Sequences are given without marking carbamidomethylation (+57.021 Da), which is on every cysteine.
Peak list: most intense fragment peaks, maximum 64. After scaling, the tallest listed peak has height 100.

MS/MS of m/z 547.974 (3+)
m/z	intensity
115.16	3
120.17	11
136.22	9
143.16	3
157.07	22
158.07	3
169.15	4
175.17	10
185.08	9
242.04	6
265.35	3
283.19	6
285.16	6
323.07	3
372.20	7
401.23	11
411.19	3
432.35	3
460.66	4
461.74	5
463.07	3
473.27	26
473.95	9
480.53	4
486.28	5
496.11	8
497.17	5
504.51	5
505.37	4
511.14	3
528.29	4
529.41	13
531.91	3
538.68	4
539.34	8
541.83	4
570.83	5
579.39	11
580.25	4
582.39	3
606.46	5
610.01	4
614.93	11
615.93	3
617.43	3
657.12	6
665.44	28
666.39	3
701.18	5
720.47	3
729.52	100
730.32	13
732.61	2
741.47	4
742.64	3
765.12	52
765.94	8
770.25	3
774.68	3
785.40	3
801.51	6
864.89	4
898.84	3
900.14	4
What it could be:
1. IAGATAPDGRAPIYLR [99%]
PTMs: none
Elemental formula: C73H120N22O21
Theoretical neutral mass: 1640.8998 Da
Explained intensity: 53%
Measured neutral mass: 1640.900 Da
Annotation:
* 136.22 = Imm-Y
* 157.07 = a2 or y1-18
* 175.17 = y1
* 185.08 = b2
* 242.04 = b3
* 473.27 = y8(2+)
* 579.39 = y10(2+)
* 582.39 = b7
* 614.93 = y11(2+)
* 665.44 = y12(2+)
* 729.52 = y14(2+)
* 765.12 = y15(2+)

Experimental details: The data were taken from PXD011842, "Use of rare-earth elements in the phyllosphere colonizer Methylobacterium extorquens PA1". The biological material was derived from Methylorubrum extorquens PA1. Sample details: strain: PA1; material: bacterial cells; setting: in planta (Arabidopsis thaliana phyllosphere). Digestion: trypsin. Acquisition details: instrument Orbitrap Fusion, fragmentation HCD. Expect fragment mass errors of up to 0.5 m/z.